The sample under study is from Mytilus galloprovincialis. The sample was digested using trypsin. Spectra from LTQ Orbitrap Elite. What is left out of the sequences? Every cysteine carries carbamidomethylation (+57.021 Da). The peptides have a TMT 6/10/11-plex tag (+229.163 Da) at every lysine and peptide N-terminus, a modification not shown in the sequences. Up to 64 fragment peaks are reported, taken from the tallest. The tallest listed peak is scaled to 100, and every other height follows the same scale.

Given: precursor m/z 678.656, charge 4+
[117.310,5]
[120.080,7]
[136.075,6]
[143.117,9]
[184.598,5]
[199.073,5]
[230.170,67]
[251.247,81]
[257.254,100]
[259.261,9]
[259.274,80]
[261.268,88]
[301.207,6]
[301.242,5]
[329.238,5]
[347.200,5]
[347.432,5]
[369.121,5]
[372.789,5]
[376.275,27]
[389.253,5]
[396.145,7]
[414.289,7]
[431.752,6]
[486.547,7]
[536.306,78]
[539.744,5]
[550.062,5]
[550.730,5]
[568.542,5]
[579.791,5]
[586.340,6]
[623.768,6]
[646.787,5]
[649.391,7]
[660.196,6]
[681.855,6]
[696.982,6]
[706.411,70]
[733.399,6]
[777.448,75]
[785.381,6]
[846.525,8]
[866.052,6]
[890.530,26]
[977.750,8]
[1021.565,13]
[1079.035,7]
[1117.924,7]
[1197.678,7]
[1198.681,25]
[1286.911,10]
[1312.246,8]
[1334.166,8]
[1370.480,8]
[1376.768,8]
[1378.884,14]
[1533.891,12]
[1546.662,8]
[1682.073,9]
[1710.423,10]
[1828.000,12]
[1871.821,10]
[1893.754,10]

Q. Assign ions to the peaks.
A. y1+ +K at 376.275, y2+ +C at 536.306, y3+ +L at 649.391, y4+ +G at 706.411, y5+ +A at 777.448, y6+ +I at 890.530, y7+ +M at 1021.565, b1+ +V at 329.238, a1+ at 301.242, Imm-F at 120.080, cleaved tag at 230.170

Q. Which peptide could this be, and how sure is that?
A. {"VFKKEELEMIAGLCK": "high, 99%"}